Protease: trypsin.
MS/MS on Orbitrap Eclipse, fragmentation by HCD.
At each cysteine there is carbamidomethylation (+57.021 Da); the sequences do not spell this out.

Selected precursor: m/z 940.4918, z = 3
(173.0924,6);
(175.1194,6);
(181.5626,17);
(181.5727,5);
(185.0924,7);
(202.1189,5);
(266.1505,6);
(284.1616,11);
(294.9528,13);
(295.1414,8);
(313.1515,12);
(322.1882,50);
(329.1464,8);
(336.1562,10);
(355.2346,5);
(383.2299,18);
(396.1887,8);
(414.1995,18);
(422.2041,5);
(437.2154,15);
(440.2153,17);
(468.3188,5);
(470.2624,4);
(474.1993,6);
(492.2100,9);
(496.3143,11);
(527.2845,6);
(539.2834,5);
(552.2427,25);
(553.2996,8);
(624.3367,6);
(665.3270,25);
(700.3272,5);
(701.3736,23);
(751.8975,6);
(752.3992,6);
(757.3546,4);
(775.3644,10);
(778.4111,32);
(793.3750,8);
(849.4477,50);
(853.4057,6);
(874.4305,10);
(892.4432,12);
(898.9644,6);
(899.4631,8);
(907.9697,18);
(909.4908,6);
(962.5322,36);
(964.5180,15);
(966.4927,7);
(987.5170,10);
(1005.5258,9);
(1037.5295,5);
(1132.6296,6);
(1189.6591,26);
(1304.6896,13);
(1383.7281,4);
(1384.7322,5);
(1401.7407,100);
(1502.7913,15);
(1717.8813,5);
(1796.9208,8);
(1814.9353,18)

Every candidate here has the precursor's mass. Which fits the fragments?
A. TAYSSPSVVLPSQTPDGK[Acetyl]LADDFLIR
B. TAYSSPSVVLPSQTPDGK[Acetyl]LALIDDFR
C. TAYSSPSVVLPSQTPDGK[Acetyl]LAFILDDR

It is B, TAYSSPSVVLPSQTPDGK[Acetyl]LALIDDFR. Match counts for b and y ions: 20 for A, 24 for B and 20 for C.

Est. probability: 99%
Identified fragments: 1401.74 = y12 | 849.45 = y7 | 322.19 = y2 | 962.53 = y8 | 778.41 = y6 | 1189.66 = y10 | 552.24 = y4 | 665.33 = y5 | 701.37 = y12^2 | 383.23 = int(PSVV) | 414.20 = int(PSQT) | 907.97 = y16^2 | 1814.94 = y16 | 440.22 = int(PDGK[Acetyl]) | 964.52 = y17^2 | 437.22 = y3 | 1502.79 = y13 | 1304.69 = y11 | 892.44 = b9 | 313.15 = int(PSQ) | 284.16 = int(PSV) | 496.31 = int(PSVVL) | 336.16 = b3 | 874.43 = b9-H2O | 775.36 = b8-H2O | 987.52 = b10-H2O | 1005.53 = b10 | 492.21 = b5-H2O | 899.46 = y16-NH3^2 | 793.38 = b8 | 1796.92 = y16-H2O | 295.14 = int(PSQ-H2O) | 553.30 = int(PDGK[Acetyl]L) | 185.09 = int(SP) | 266.15 = int(PSV-H2O) | 898.96 = y16-H2O^2 | 1132.63 = y9 | 752.40 = y13^2 M+1 | 175.12 = y1 | 624.34 = int(PDGK[Acetyl]LA) | 751.90 = y13^2 | 173.09 = b2 | 355.23 = int(K[Acetyl]LA) | 1717.88 = y15 | 1384.73 = y12-H2O M+1 | 468.32 = int(K[Acetyl]LAL) | 1383.73 = y12-H2O